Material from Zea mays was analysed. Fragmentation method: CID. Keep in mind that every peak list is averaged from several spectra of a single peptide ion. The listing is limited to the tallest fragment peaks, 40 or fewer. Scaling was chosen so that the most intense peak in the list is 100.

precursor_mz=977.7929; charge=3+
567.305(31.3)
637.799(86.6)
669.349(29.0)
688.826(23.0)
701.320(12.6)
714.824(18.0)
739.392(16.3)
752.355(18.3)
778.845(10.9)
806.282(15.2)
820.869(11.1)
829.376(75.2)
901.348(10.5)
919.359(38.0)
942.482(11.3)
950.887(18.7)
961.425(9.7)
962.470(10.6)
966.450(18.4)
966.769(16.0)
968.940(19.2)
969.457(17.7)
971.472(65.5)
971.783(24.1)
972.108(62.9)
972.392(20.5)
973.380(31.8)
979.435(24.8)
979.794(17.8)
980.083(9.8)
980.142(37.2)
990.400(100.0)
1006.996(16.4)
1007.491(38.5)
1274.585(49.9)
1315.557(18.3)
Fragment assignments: y_5 at 701.320, y_10 at 1274.585, y_10^2 at 637.799, y_12^2 at 752.355, y_16^2 at 971.472, y_17^2 at 1006.996, b_9 at 806.282, b_10 at 919.359, b_11 at 990.400, b_14 at 1315.557, y_16-H2O^2 at 962.470, b_10-H2O at 901.348, b_11-H2O at 972.392, b_11-NH3 at 973.380, precursor-H2O^3 at 971.783, precursor-NH3^3 at 972.108, int. PLDLQ at 567.305, y_17^2+i at 1007.491
ID: SSGSSGDNNLAPLDLQTPTVFENNYYK
ID confidence: high
Modified residues: none; Chemical formula: C127H191N33O47; Matched intensity: 63%; Bonds covered: 7 of 26